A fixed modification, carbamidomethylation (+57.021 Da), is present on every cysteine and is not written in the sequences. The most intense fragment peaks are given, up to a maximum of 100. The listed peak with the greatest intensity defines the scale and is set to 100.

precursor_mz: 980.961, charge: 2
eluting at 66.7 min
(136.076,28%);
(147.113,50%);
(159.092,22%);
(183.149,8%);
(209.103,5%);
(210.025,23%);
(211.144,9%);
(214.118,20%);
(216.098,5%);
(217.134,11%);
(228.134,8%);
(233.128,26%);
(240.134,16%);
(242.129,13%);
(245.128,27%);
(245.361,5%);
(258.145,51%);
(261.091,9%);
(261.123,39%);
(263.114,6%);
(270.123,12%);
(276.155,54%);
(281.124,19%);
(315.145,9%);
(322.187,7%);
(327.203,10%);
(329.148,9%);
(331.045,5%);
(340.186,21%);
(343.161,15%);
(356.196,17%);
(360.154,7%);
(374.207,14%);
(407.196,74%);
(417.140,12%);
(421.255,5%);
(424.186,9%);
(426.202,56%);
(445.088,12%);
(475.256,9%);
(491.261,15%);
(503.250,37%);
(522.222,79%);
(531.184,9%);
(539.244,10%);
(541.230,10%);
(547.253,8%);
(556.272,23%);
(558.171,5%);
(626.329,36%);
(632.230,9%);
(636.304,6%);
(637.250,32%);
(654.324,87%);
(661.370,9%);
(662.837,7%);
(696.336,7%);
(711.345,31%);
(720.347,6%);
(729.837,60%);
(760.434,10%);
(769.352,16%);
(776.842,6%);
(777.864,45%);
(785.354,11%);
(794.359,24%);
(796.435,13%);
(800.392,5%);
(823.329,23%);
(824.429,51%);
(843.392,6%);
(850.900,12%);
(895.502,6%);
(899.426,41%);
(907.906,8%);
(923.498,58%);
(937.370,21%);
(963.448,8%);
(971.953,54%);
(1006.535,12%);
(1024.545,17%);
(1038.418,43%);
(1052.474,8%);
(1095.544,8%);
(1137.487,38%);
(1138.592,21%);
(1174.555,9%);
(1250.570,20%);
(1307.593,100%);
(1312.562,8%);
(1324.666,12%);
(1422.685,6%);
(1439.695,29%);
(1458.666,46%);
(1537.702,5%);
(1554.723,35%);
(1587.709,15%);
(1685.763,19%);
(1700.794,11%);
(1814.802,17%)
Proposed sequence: YPIEHGIVTNWEDMEK - 0.55; or YPIEHGIVTNWDEMEK - 0.15
Peak assignments (top candidate):
  147.113 y1
  276.155 y2
  407.196 y3
  522.222 y4
  1458.666 y12
  729.837 y12^2+
  1587.709 y13
  794.359 y13^2+
  1700.794 y14
  850.900 y14^2+
  899.426 y15^2+
  261.123 b2
  374.207 b3
  503.250 b4
  1439.695 b12
  720.347 b12^2+
  1554.723 b13
  777.864 b13^2+
  1685.763 b14
  843.392 b14^2+
  1814.802 b15
  907.906 b15^2+
  258.145 y2-H2O
  785.354 y13-H2O^2+
  356.196 b3-H2O
  711.345 b12-H2O^2+
  1537.702 b13-NH3
  769.352 b13-NH3^2+
  233.128 a2
  475.256 a4
  971.953 precursor-H2O^2+
  183.149 int(PI-CO)
  211.144 int(PI)
  216.098 int(TN)
  261.091 int(ME)
  340.186 int(PIE)
  136.076 imm Y
  159.092 imm W

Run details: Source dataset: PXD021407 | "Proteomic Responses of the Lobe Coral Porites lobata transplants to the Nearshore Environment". Species of origin: Porites lobata. Conditions of this sample: material: coral fragment; extract: host S9 post-mitochondrial protein fraction, tryptic digest. Cleaved with trypsin. How were the spectra acquired? On Q Exactive, using HCD.